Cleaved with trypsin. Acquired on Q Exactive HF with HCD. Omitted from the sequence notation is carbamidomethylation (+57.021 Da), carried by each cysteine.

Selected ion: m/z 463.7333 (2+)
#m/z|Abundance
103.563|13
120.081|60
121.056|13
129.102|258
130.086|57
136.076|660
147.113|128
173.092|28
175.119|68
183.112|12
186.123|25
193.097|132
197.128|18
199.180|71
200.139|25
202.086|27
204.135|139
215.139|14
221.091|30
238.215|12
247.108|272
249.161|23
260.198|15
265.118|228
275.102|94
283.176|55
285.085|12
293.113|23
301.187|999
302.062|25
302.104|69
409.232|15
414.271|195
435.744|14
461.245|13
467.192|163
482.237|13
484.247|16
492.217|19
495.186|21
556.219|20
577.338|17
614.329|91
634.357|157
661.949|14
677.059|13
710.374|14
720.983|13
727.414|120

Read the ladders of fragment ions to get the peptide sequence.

Neutral mass 925.452 Da (precursor m/z 463.7333, 2+).

y-ion ladder, read starting at the C-terminus, from H2O plus a proton (19.018):
y1 147.113: +128.095 = K
y2 204.135: +57.022 = G
y3 301.187: +97.052 = P
y4 414.271: +113.084 = L/I
y5 577.338: +163.067 = Y
y6 634.357: +57.019 = G
Beyond the last y ion, up to the whole peptide (MH+): 292.10 = a gap that may be E + Y (this step gives no order)

That gives {292.10}GYLPGK; these steps do not settle the rest. L is written for L/I.

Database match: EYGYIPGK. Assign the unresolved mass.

292.10 Da is EY, whose residues add up to 292.106.
The whole peptide comes to 925.455 Da, against 925.452 measured.

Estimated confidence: very high, 99%
Ion assignments:
147.113: y1 +K
204.135: y2 +G
301.187: y3 +P
414.271: y4 +I
577.338: y5 +Y
634.357: y6 +G
293.113: b2 +EY
129.102: y1-H2O
130.086: y1-NH3
186.123: y2-H2O
283.176: y3-H2O
275.102: b2-H2O
495.186: b4-H2O
265.118: a2
193.097: YG-CO internal
221.091: YG internal
136.076: immonium Y